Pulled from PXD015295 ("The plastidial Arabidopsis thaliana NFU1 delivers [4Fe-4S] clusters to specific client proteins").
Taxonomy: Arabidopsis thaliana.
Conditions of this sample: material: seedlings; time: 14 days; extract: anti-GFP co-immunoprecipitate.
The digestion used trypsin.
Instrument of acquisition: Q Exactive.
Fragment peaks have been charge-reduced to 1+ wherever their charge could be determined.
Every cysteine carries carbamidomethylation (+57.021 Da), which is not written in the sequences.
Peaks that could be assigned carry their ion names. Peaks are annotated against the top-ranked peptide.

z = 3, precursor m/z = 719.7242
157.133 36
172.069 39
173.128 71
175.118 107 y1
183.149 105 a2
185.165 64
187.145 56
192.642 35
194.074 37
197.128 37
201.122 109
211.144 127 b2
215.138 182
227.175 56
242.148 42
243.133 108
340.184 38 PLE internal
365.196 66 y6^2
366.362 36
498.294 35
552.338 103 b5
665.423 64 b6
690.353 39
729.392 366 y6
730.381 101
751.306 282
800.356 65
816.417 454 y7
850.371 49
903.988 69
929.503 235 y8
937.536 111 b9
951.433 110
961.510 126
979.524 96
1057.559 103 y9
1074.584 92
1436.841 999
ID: LPLEVITNGYQISPEEAKR
Probability: 99%
Molecular formula: C96H157N25O31 | Calculated mass: 2156.1477 Da | Precursor mass error: +1.4 ppm | Matched intensity: 39% | Cleavages seen: 9 of 18 | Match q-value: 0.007 | Stretches of unproven order: L1-P2, L3-V5, T7-G9, P14-K18